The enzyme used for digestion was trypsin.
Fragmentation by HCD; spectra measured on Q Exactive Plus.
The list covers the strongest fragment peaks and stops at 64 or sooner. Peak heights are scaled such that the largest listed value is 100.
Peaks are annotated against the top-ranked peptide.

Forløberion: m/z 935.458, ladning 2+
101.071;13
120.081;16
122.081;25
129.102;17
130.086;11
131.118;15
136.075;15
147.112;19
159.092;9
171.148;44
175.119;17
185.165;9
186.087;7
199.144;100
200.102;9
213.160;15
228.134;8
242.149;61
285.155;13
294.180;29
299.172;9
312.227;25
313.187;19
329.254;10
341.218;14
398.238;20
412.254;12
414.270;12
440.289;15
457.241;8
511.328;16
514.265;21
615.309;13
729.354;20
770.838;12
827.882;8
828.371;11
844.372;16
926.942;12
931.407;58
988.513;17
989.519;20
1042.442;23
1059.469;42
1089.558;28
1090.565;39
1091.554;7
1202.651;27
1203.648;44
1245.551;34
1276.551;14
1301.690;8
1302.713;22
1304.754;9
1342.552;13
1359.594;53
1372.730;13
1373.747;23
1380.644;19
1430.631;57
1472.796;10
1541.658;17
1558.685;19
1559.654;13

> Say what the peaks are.
147.112 -> y1 +K; 294.180 -> y2 +F; 457.241 -> y3 +Y; 514.265 -> y4 +G; 615.309 -> y5 +T; 729.354 -> y6 +N; 844.372 -> y7 +D; 931.407 -> y8 +S; 1059.469 -> y9 +Q; 1245.551 -> y10 +W; 1359.594 -> y11 +N; 1430.631 -> y12 +A; 1558.685 -> y13 +Q; 199.144 -> b2 +VV; 312.227 -> b3 +I; 440.289 -> b4 +Q; 511.328 -> b5 +A; 129.102 -> y1-18; 130.086 -> y1-17; 1042.442 -> y9-17; 1342.552 -> y11-17; 1541.658 -> y13-17; 770.838 -> y13-18^2+; 827.882 -> y14-17^2+; 171.148 -> a2; 926.942 -> precursor-17^2+; 186.087 -> internal-AN; 200.102 -> internal-QA; 242.149 -> internal-IQ; 313.187 -> internal-IQA; 341.218 -> internal-VIQ; 412.254 -> internal-VIQA; 101.071 -> imm. Q; 120.081 -> imm. F; 136.075 -> imm. Y; 159.092 -> imm. W

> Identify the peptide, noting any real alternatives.
VVIQANWQSDNTGYFK - 99%
Another precursor seems to contribute: LVGQVAVITGGASGIGAATAR [z=2] - 175.119 -> y1; 213.160 -> b2; 398.238 -> b4; 988.513 -> y12; 1089.558 -> y13; 1202.651 -> y14